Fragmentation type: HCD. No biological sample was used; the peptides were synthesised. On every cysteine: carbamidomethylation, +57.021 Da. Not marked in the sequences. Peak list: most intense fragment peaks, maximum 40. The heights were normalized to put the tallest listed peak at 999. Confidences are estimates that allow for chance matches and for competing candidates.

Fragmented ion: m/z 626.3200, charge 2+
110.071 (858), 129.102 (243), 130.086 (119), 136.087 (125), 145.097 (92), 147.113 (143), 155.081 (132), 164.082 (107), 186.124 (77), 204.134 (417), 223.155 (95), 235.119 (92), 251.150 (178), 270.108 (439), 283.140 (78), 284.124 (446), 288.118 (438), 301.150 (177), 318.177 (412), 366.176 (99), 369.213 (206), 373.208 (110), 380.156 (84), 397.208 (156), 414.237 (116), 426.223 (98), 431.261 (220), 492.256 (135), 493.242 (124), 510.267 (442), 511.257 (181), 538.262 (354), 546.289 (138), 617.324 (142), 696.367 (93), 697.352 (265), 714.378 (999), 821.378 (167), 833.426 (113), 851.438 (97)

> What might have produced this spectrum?
ATDLHPADINGK, probability 99%

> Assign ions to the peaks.
mz,ion
110.07,Imm-H
129.10,y1-H2O
130.09,y1-NH3
145.10,a2
147.11,y1
155.08,b2-H2O
186.12,y2-H2O
204.13,y2
223.16,internal LH-CO
235.12,internal HP
251.15,internal LH
270.11,b3-H2O
284.12,internal PAD
288.12,b3
301.15,y3-NH3
318.18,y3
366.18,internal DLH
397.21,internal PADI
414.24,y4-NH3
426.22,y8^2
431.26,y4
510.27,a5
538.26,b5
546.29,y5
617.32,y6
696.37,y7-H2O
697.35,y7-NH3
714.38,y7
821.38,b8
833.43,y8-H2O
851.44,y8

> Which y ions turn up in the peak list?
y1, y2, y3, y4, y5, y6, y7 and y8.